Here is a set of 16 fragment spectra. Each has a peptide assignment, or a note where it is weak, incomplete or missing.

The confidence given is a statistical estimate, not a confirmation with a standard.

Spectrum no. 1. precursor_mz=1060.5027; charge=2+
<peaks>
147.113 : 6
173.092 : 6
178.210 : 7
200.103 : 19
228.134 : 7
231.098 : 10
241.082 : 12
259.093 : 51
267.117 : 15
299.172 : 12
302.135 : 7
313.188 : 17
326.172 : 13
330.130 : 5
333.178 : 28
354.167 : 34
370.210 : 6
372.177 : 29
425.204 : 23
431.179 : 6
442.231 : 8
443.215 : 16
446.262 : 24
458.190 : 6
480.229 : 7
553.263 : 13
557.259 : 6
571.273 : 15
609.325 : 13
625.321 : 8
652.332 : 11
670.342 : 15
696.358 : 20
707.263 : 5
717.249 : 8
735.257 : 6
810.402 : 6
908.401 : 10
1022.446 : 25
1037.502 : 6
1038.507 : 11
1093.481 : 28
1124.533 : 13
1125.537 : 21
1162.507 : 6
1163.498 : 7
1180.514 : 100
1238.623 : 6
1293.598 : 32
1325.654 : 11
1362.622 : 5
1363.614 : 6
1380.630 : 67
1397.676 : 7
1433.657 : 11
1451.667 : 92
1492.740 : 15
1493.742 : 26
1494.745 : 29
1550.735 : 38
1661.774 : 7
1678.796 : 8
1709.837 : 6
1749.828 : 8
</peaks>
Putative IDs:
#1 [Glu->pyro-Glu]-EEIAQVASISANNDSYIGEK | high, 90%
Calculated monoisotopic mass: 2119.0069 Da
Error: -7.6 ppm
Backbone bonds with an ion: 11 of 19
Measured neutral mass: 2118.991 Da
Fragment assignments:
- 147.11: y1 +K
- 333.18: y3 +GE
- 446.26: y4 +I
- 609.33: y5 +Y
- 696.36: y6 +S
- 241.08: b2 +[Glu->pyro-Glu]-EE
- 354.17: b3 +I
- 425.20: b4 +A
- 553.26: b5 +Q
- 652.33: b6 +V
- 810.40: b8 +AS
- 908.40: y8-NH3
- 1022.45: y9-NH3
- 1093.48: y10-NH3
- 1180.51: y11-NH3
- 1293.60: y12-NH3
- 1380.63: y13-NH3
- 1451.67: y14-NH3
- 1550.74: y15-NH3
- 1678.80: y16-NH3
- 1749.83: y17-NH3
- 326.17: a3
- 200.10: int AQ
- 228.13: int QV
- 299.17: int AQV
- 313.19: int IAQ
- 370.21: int AQVA
- 442.23: int EIAQ

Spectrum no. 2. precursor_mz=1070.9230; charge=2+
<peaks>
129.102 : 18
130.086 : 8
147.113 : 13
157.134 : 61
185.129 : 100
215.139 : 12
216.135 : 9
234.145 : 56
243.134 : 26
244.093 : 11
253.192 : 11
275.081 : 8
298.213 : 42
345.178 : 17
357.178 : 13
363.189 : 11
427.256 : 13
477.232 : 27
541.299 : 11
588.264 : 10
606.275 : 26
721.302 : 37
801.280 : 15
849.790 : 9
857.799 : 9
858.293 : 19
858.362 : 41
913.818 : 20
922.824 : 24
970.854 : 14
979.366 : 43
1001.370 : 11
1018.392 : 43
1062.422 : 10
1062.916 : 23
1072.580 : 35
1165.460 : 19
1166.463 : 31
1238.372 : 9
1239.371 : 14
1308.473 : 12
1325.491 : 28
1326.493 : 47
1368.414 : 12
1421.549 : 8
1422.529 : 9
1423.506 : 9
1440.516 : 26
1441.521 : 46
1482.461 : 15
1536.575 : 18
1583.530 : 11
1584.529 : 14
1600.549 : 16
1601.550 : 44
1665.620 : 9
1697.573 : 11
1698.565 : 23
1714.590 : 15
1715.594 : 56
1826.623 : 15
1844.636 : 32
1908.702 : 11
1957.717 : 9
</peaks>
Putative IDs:
#1 ALLENC[Carbamidomethyl]DC[Carbamidomethyl]FC[Carbamidomethyl]HDENESK | very high, 99%
Calculated monoisotopic mass: 2139.8296 Da
Error: +0.9 ppm
Backbone bonds with an ion: 15 of 16
Measured neutral mass: 2139.831 Da
Fragment assignments:
- 147.11: y1 +K
- 234.15: y2 +S
- 363.19: y3 +E
- 477.23: y4 +N
- 606.28: y5 +E
- 721.30: y6 +D
- 858.36: y7 +H
- 1018.39: y8 +C[Carbamidomethyl]
- 1165.46: y9 +F
- 1325.49: y10 +C[Carbamidomethyl]
- 1440.52: y11 +D
- 1600.55: y12 +C[Carbamidomethyl]
- 1714.59: y13 +N
- 857.80: y13^2
- 185.13: b2 +AL
- 298.21: b3 +L
- 427.26: b4 +E
- 541.30: b5 +N
- 129.10: y1-H2O
- 130.09: y1-NH3
- 216.14: y2-H2O
- 345.18: y3-H2O
- 588.26: y5-H2O
- 1001.37: y8-NH3
- 1308.47: y10-NH3
- 1583.53: y12-NH3
- 1697.57: y13-NH3
- 1826.62: y14-NH3
- 157.13: a2
- 215.14: int LE-CO
- 243.13: int LE
- 244.09: int EN
- 275.08: int NC[Carbamidomethyl]
- 357.18: int LEN
- 1584.53: y12-NH3 M+1

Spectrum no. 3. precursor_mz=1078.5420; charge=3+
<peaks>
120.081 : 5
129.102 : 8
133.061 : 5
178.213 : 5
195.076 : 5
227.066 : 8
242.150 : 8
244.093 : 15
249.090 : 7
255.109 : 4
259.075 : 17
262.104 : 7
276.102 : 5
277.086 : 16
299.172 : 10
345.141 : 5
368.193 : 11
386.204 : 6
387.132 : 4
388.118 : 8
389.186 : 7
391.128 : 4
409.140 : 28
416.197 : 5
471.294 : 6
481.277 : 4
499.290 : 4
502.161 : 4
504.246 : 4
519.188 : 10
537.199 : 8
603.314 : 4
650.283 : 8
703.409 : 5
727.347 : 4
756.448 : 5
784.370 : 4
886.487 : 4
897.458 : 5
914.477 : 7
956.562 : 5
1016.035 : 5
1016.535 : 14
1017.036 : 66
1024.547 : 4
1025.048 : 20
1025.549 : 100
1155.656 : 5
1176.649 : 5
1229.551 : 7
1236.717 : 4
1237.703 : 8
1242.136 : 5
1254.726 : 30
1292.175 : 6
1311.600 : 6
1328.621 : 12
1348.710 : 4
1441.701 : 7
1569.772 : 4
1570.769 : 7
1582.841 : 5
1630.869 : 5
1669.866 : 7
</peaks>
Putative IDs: unknown
Measured neutral mass: 3232.604 Da

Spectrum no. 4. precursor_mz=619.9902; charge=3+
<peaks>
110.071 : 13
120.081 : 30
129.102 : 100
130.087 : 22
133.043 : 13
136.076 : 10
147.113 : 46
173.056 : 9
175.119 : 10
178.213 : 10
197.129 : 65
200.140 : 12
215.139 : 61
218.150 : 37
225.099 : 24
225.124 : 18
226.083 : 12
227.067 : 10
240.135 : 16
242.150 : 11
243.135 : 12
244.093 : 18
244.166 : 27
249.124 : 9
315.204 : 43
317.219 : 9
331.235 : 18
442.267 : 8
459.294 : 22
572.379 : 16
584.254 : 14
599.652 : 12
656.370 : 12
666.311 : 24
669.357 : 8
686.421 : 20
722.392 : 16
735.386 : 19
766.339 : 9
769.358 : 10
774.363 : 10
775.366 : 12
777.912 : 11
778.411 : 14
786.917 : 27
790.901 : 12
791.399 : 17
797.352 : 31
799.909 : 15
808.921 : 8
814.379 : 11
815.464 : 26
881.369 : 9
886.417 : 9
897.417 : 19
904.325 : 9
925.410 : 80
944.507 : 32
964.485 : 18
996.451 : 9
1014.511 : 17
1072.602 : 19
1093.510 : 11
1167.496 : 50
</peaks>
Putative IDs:
#1 [Acetyl]-ELEDQKKEENIQIAK with an M+1 precursor | very high, 99%
Calculated monoisotopic mass: 1855.9527 Da
Backbone bonds with an ion: 11 of 14
Measured neutral mass: 1856.949 Da (M+1 peak)
Fragment assignments:
- 147.11: y1 +K
- 218.15: y2 +A
- 331.24: y3 +I
- 459.29: y4 +Q
- 572.38: y5 +I
- 686.42: y6 +N
- 815.46: y7 +E
- 944.51: y8 +E
- 1072.60: y9 +K
- 722.39: y12^2 +DQK
- 786.92: y13^2 +E
- 129.10: y1-H2O
- 130.09: y1-NH3
- 200.14: y2-H2O
- 442.27: y4-NH3
- 656.37: y11-NH3^2
- 777.91: y13-H2O^2
- 778.41: y13-H2O^2 M+1

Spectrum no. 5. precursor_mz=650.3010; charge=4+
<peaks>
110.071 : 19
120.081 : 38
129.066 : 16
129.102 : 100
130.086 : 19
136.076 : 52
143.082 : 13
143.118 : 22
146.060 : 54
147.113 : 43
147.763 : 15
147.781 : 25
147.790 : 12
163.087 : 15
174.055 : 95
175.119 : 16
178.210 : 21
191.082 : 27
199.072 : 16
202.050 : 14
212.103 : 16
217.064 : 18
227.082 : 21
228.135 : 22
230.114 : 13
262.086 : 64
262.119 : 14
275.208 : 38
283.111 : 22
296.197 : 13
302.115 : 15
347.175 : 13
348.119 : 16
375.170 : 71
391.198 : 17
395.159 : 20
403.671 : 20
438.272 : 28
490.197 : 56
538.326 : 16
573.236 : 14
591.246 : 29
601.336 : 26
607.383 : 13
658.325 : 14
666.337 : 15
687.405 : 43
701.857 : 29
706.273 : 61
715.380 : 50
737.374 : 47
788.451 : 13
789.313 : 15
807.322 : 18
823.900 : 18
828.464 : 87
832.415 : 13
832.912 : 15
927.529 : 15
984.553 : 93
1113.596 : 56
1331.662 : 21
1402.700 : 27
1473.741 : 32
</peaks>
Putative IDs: no peptide assigned
Measured neutral mass: 2597.175 Da

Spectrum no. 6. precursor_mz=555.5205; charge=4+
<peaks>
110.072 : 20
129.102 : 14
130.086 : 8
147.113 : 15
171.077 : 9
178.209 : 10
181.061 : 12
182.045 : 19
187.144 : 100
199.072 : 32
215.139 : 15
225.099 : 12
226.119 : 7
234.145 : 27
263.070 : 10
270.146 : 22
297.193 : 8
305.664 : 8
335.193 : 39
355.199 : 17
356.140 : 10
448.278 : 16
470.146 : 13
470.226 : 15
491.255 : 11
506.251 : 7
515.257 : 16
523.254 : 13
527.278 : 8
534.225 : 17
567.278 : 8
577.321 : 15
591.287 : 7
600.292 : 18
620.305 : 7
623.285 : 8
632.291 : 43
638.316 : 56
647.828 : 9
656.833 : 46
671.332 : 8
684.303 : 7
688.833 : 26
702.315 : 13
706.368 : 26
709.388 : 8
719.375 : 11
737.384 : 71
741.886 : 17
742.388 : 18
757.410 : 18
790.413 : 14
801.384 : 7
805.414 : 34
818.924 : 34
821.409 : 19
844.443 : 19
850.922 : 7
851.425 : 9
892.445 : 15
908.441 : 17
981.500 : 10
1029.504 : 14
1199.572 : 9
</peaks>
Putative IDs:
#1 [Acetyl]-TIDM[Oxidation]GPAVISM[Oxidation]HSPMEITSK | moderate, 75%
#2 [Acetyl]-TIDM[Oxidation]GPAVISMHSPM[Oxidation]EITSK | very low, 10%
Too few site-determining ions to place the modification firmly.
Measured neutral mass: 2218.053 Da
Fragment assignments (top candidate):
- 147.11: y1 +K
- 234.15: y2 +S
- 335.19: y3 +T
- 448.28: y4 +I
- 577.32: y5 +E
- 805.41: y7 +PM
- 892.45: y8 +S
- 1029.50: y9 +H
- 515.26: y9^2
- 632.29: y11^2 +SM[Oxidation]
- 688.83: y12^2 +I
- 850.92: y16^2
- 129.10: y1-H2O
- 130.09: y1-NH3
- 506.25: y9-H2O^2
- 1199.57: y11-CH4SO
- 600.29: y11-CH4SO^2
- 623.29: y11-H2O^2
- 656.83: y12-CH4SO^2
- 818.92: y16-CH4SO^2
- 226.12: int GPA
- 110.07: immonium H
- 851.43: y16^2 M+1

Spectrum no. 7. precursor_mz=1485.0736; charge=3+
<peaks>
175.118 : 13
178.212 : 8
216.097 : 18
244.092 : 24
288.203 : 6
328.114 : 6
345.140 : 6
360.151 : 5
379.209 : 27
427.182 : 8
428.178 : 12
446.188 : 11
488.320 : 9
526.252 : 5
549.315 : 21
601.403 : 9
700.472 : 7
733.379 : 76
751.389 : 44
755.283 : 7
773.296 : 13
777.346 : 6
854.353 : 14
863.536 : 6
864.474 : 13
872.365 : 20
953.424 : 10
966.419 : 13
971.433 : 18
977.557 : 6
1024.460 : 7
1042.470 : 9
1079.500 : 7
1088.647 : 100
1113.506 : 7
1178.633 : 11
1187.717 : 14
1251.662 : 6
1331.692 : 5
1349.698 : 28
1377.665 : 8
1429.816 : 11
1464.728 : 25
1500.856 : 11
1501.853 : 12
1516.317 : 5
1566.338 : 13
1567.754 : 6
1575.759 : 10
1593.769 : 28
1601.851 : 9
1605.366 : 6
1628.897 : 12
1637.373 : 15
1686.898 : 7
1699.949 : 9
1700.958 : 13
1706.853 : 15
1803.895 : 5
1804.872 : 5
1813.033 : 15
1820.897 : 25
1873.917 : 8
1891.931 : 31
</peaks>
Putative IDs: no confident match
Measured neutral mass: 4452.199 Da

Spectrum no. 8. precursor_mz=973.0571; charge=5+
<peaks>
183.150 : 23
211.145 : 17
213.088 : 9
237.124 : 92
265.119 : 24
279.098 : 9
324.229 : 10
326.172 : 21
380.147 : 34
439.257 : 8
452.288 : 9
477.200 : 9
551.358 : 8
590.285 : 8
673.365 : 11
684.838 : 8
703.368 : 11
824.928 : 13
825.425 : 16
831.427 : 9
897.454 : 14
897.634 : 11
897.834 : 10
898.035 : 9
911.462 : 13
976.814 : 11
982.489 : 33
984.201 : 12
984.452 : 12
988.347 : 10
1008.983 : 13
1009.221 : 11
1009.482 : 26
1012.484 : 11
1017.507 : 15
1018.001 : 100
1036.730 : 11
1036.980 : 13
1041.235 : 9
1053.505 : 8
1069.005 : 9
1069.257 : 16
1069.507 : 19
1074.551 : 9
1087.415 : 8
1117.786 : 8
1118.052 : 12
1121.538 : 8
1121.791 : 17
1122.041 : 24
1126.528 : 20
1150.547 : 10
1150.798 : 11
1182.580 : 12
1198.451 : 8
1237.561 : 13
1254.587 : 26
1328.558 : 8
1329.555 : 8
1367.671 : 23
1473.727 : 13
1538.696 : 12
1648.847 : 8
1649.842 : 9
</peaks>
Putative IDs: none found
Measured neutral mass: 4860.249 Da

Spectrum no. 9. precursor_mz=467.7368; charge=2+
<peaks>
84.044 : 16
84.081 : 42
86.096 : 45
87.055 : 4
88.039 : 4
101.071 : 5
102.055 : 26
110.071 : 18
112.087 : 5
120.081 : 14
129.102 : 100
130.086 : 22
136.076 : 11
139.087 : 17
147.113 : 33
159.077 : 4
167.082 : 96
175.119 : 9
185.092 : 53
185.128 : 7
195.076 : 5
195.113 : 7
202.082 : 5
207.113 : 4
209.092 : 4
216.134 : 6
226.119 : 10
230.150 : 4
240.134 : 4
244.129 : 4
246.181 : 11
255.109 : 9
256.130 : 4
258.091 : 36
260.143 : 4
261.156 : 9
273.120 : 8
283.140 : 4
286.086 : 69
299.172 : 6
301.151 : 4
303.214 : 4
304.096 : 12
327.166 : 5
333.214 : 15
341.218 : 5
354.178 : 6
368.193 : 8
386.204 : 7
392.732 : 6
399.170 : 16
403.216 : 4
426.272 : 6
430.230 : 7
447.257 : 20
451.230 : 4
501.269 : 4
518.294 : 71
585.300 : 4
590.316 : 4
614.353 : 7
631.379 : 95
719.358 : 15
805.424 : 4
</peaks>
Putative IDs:
#1 [Acetyl]-E[Glu->pyro-Glu]M[Oxidation]LANSVK with an M+3 precursor | very high, 99%
Calculated monoisotopic mass: 930.4481 Da
Backbone bonds with an ion: 6 of 7
Measured neutral mass: 933.459 Da (M+3 peak)
Fragment assignments:
- 147.11: y1 +K
- 246.18: y2 +V
- 333.21: y3 +S
- 447.26: y4 +N
- 518.29: y5 +A
- 631.38: y6 +L
- 129.10: y1-H2O
- 130.09: y1-NH3
- 430.23: y4-NH3
- 501.27: y5-NH3
- 614.35: y6-NH3
- 255.11: int ANS-H2O
- 273.12: int ANS
- 283.14: int NSV-H2O
- 299.17: int LAN
- 301.15: int NSV
- 386.20: int LANS
- 84.08: immonium K-NH3
- 86.10: immonium L/I
- 87.06: immonium N

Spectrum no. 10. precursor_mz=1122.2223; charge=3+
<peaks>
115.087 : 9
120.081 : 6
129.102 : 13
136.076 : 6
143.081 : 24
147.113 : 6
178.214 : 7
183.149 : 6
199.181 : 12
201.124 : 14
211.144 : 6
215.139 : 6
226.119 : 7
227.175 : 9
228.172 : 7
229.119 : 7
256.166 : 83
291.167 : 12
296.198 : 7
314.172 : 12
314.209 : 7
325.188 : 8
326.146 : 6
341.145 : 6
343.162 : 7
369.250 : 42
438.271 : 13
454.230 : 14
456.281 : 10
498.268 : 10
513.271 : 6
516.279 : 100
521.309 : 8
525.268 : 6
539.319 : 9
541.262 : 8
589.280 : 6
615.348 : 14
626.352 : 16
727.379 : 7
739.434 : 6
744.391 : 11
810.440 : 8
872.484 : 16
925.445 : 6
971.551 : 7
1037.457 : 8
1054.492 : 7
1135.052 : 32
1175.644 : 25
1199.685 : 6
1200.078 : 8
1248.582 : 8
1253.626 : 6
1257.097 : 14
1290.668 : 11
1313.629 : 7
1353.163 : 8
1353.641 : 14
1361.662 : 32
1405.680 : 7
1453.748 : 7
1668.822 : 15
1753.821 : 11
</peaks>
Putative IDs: none found
Measured neutral mass: 3363.645 Da

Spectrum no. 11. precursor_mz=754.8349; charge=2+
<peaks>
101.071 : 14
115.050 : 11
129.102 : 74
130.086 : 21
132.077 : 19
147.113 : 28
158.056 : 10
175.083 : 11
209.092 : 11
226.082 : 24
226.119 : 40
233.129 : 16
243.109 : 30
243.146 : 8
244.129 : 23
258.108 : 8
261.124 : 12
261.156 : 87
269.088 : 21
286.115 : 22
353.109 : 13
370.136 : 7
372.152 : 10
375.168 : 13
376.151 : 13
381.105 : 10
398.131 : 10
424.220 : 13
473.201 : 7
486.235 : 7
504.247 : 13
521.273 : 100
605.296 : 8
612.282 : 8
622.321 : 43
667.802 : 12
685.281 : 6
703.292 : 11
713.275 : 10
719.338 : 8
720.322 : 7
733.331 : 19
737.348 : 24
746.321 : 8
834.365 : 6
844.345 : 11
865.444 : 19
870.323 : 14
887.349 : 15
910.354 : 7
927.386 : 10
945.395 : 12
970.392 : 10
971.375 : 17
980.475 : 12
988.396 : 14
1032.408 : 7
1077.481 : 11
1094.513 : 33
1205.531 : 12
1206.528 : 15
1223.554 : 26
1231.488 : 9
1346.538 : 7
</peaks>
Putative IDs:
#1 [Acetyl]-N[Deamidated]QENDKDTPYNK | moderate, 75%
#2 [Acetyl]-NQ[Deamidated]ENDKDTPYNK | very low, 10%
Too few site-determining ions to place the modification firmly.
Measured neutral mass: 1507.655 Da
Fragment assignments (top candidate):
- 147.11: y1 +K
- 261.16: y2 +N
- 424.22: y3 +Y
- 521.27: y4 +P
- 622.32: y5 +T
- 737.35: y6 +D
- 865.44: y7 +K
- 980.48: y8 +D
- 1094.51: y9 +N
- 1223.55: y10 +E
- 612.28: y10^2
- 988.40: b8
- 129.10: y1-H2O
- 130.09: y1-NH3
- 243.15: y2-H2O
- 244.13: y2-NH3
- 504.25: y4-NH3
- 605.30: y5-NH3
- 719.34: y6-H2O
- 720.32: y6-NH3
- 1077.48: y9-NH3
- 1206.53: y10-NH3
- 667.80: y11-NH3^2
- 1231.49: b10-NH3
- 258.11: a2
- 746.32: p-NH3^2
- 233.13: int PY-CO
- 261.12: int PY
- 372.15: int QEN
- 375.17: int PYN
- 473.20: int NDKD
- 101.07: immonium Q

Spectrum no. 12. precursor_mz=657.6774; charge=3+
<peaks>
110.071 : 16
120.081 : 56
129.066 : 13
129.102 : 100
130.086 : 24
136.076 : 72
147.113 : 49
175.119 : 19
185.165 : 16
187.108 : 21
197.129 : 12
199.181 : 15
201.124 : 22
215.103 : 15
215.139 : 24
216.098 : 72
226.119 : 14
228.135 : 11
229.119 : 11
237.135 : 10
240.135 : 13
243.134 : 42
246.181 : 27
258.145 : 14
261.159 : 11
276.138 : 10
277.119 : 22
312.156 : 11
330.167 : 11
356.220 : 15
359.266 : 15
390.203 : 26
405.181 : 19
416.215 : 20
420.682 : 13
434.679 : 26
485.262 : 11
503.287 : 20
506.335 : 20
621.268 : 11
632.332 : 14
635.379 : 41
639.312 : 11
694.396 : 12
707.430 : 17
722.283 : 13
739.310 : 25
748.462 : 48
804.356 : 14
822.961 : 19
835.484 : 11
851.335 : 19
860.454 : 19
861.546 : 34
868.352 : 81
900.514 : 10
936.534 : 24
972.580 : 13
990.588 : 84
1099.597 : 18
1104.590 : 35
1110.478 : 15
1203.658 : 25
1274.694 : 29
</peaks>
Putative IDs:
#1 M[Oxidation]KEYGNEIELIEFIVK | very high, 99%
Calculated monoisotopic mass: 1970.0071 Da
Error: +1.7 ppm
Backbone bonds with an ion: 12 of 15
Measured neutral mass: 1970.010 Da
Fragment assignments:
- 147.11: y1 +K
- 246.18: y2 +V
- 359.27: y3 +I
- 506.34: y4 +F
- 635.38: y5 +E
- 748.46: y6 +I
- 861.55: y7 +L
- 990.59: y8 +E
- 276.14: b2 +M[Oxidation]K
- 405.18: b3 +E
- 739.31: b6 +YGN
- 868.35: b7 +E
- 434.68: b7^2
- 1110.48: b9 +IE
- 129.10: y1-H2O
- 130.09: y1-NH3
- 972.58: y8-H2O
- 722.28: b6-NH3
- 804.36: b7-CH4SO
- 215.14: int EI-CO
- 240.14: int KE-H2O
- 243.13: int EI
- 258.15: int KE
- 261.16: int FI
- 277.12: int EF
- 356.22: int IEL
- 390.20: int IEF
- 485.26: int EIEL
- 503.29: int LIEF
- 120.08: immonium F
- 136.08: immonium Y

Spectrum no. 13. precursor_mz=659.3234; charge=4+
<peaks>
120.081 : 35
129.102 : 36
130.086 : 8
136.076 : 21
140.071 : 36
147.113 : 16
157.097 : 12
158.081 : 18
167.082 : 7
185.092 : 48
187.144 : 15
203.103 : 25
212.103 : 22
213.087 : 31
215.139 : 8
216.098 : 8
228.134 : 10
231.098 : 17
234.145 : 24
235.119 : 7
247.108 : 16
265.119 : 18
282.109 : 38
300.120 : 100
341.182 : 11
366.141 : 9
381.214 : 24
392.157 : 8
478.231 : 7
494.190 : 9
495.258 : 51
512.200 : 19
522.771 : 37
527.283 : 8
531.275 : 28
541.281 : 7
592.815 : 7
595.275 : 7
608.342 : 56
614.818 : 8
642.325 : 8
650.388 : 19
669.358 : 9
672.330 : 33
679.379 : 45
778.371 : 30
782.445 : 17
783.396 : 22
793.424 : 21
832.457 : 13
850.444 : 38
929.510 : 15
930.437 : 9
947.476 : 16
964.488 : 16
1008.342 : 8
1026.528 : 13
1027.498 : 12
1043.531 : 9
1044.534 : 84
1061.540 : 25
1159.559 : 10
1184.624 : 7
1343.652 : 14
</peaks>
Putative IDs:
#1 ETPSDPN[Deamidated]KKAEIFDPNGNALNFSK | high, 95%
Calculated monoisotopic mass: 2633.2609 Da
Error: +1.4 ppm
Backbone bonds with an ion: 11 of 23
Measured neutral mass: 2633.264 Da
Fragment assignments:
- 147.11: y1 +K
- 234.15: y2 +S
- 381.21: y3 +F
- 495.26: y4 +N
- 608.34: y5 +L
- 679.38: y6 +A
- 793.42: y7 +N
- 850.44: y8 +G
- 964.49: y9 +N
- 1061.54: y10 +P
- 531.28: y10^2
- 231.10: b2 +ET
- 129.10: y1-H2O
- 130.09: y1-NH3
- 478.23: y4-NH3
- 1043.53: y10-H2O
- 213.09: b2-H2O
- 512.20: b5-H2O
- 778.37: b14-H2O^2
- 203.10: a2
- 157.10: int PS-CO
- 167.08: int PS-H2O
- 185.09: int PS
- 212.10: int PN
- 228.13: int LN
- 282.11: int PSD-H2O
- 300.12: int PSD
- 341.18: int PN[Deamidated]K
- 669.36: int PN[Deamidated]KKAE
- 120.08: immonium F

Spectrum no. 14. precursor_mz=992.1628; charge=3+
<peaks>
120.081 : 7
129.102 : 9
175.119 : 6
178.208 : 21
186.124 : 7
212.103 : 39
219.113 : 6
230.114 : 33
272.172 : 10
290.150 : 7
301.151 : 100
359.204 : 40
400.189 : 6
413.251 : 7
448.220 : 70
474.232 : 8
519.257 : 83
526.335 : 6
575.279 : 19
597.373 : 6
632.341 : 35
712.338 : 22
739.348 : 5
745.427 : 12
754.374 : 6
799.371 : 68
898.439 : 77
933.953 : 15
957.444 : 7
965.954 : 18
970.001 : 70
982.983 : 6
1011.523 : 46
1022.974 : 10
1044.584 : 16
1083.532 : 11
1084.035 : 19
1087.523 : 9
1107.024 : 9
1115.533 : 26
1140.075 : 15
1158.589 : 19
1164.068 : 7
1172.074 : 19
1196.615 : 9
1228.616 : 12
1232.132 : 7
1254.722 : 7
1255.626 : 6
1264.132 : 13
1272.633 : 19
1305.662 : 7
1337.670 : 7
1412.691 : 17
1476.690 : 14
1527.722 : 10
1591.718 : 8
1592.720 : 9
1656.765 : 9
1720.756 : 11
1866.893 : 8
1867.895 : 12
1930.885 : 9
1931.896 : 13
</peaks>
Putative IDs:
#1 [Acetyl]-SVAFAIIGKNPIEDGM[Oxidation]NFIVSHTDSPR with an M+1 precursor | high, 90%
Calculated monoisotopic mass: 2972.4702 Da
Backbone bonds with an ion: 21 of 26
Measured neutral mass: 2973.467 Da (M+1 peak)
Fragment assignments:
- 175.12: y1 +R
- 272.17: y2 +P
- 359.20: y3 +S
- 474.23: y4 +D
- 575.28: y5 +T
- 712.34: y6 +H
- 799.37: y7 +S
- 400.19: y7^2
- 898.44: y8 +V
- 1011.52: y9 +I
- 1158.59: y10 +F
- 1272.63: y11 +N
- 1476.69: y13 +GM[Oxidation]
- 1591.72: y14 +D
- 1720.76: y15 +E
- 1930.89: y17 +PI
- 965.95: y17^2
- 1022.97: y18^2 +N
- 1115.53: y20^2 +GK
- 1172.07: y21^2 +I
- 1228.62: y22^2 +I
- 1264.13: y23^2 +A
- 1337.67: y24^2 +F
- 1412.69: y13-CH4SO
- 1527.72: y14-CH4SO
- 1656.77: y15-CH4SO
- 1866.89: y17-CH4SO
- 933.95: y17-CH4SO^2
- 957.44: y17-NH3^2
- 1083.53: y20-CH4SO^2
- 1107.02: y20-NH3^2
- 1140.08: y21-CH4SO^2
- 1196.62: y22-CH4SO^2
- 1232.13: y23-CH4SO^2
- 1305.66: y24-CH4SO^2
- 186.12: int GK
- 212.10: int NP
- 219.11: int AF
- 290.15: int AFA
- 413.25: int IGKN
- 120.08: immonium F
- 1084.04: y20-CH4SO^2 M+1
- 1592.72: y14 M+1
- 1867.90: y17-CH4SO M+1
- 1931.90: y17 M+1

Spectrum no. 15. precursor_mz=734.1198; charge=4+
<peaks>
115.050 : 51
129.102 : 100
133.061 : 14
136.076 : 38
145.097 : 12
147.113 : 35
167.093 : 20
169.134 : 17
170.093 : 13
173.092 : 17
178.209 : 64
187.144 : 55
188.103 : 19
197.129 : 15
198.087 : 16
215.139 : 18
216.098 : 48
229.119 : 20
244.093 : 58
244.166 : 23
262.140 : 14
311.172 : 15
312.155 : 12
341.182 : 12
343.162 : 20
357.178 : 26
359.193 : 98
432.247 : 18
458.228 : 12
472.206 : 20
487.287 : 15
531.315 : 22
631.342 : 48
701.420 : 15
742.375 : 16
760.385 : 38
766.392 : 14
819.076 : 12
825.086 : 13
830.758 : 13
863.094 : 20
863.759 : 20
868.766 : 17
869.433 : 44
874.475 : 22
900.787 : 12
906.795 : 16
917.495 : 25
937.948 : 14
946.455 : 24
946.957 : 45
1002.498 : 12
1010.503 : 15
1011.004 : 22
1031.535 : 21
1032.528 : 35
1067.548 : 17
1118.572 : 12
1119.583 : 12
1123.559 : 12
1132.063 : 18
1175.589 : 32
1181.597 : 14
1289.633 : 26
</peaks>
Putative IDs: unassigned
Measured neutral mass: 2932.450 Da

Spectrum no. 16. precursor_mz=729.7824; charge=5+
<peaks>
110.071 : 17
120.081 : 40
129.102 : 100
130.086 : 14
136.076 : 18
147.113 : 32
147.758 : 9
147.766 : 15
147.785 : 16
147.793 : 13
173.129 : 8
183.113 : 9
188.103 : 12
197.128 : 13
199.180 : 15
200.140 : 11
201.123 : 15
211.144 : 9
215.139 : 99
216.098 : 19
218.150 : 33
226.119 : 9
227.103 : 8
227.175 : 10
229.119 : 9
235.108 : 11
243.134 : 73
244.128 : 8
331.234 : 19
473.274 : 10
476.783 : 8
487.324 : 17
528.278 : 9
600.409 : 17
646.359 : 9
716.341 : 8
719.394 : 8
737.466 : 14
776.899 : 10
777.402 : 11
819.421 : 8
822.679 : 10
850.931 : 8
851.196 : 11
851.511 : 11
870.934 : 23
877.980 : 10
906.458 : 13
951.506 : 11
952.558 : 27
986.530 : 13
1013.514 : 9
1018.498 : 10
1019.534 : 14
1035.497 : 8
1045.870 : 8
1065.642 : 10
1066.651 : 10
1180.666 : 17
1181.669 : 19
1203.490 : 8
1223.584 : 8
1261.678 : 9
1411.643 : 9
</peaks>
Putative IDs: unknown
Measured neutral mass: 3643.876 Da

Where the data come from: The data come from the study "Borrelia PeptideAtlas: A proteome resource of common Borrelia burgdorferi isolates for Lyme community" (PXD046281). The sample derives from Borreliella burgdorferi.